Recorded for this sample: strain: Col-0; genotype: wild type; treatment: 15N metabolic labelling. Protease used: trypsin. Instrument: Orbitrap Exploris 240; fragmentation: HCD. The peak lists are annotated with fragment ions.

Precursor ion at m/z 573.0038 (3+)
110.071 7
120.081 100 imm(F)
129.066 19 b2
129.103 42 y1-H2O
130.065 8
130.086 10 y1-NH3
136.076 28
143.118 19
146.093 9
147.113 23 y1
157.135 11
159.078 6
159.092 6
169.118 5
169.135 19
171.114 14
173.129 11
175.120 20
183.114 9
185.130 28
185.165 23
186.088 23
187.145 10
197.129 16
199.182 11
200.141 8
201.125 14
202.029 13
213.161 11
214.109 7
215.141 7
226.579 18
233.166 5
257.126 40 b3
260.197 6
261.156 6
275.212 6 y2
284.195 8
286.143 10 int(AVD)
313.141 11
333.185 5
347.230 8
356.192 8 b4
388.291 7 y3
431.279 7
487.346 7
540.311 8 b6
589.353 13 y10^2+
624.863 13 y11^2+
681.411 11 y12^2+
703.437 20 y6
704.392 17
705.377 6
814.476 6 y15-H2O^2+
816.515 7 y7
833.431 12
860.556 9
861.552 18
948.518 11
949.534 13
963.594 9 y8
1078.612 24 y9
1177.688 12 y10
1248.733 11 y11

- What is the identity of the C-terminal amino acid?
  Lysine, i.e. K.

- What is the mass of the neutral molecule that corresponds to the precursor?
  With 1.00728 as the proton mass, (m/z − 1.00728) × 3 = 1715.990 Da.

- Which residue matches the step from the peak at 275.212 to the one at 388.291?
  Taking the difference yields 113.079, in agreement with leucine or isoleucine (L/I), residue mass 113.084.

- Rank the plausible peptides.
  AGQVIAVDFIESVIKK (high)

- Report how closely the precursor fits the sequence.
  Against the calculated m/z of 573.0013, the error is +4.3 ppm.

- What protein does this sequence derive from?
  Phosphoethanolamine N-methyltransferase 3 (NMT3, Q9C6B9), residues 74 to 89 (not unique: other genes encoding it, 4).